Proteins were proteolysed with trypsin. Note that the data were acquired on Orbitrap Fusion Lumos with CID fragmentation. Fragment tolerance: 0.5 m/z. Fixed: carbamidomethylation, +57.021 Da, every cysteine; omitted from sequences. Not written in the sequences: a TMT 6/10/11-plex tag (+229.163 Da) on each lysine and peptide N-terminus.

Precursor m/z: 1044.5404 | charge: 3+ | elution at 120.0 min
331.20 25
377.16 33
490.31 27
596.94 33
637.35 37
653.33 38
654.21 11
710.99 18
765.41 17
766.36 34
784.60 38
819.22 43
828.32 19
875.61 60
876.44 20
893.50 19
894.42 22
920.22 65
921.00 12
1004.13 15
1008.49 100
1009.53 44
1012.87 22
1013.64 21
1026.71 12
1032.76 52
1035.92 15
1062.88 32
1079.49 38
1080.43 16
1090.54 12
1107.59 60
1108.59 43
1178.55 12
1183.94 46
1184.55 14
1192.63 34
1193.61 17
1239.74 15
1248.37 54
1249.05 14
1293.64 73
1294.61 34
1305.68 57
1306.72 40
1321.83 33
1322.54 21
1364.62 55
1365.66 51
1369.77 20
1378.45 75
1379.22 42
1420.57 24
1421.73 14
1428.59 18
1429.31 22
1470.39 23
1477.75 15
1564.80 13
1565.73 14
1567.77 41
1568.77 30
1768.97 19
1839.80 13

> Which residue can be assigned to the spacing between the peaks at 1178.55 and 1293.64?
Measured gap 115.09 versus residue mass 115.03: a match to aspartate (D).

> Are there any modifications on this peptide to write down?
No modifications to list.

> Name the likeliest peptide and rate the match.
TPSSYGAGELLDFSLADAVNQEFLTTR
Confidence: 99%

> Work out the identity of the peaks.
y3 (377.16), y4 (490.31), y5 (637.35), y6 (766.36), y7 (894.42), y8 (1008.49), y9 (1107.59), y10 (1178.55), y11 (1293.64), y12 (1364.62), y13 (1477.75), y14 (1564.80), y22^2 (1184.55), b1 (331.20), b5 (765.41), b7 (893.50), b9 (1079.49), b10 (1192.63), b10^2 (596.94), b11 (1305.68), b12 (1420.57), b12^2 (710.99), b13 (1567.77), b13^2 (784.60), b14^2 (828.32), b16^2 (920.22), b18^2 (1012.87), b19^2 (1062.88), b22^2 (1248.37), b23^2 (1321.83), b24^2 (1378.45), b25^2 (1428.59), y9-NH3 (1090.54), b15-H2O^2 (875.61), b18-H2O^2 (1004.13), b26-H2O^2 (1470.39), y8 M+1 (1009.53), b9 M+1 (1080.43), y9 M+1 (1108.59), b10 M+1 (1193.61), y11 M+1 (1294.61), b11 M+1 (1306.72), y12 M+1 (1365.66), b12 M+1 (1421.73), y14 M+1 (1565.73), b13 M+1 (1568.77)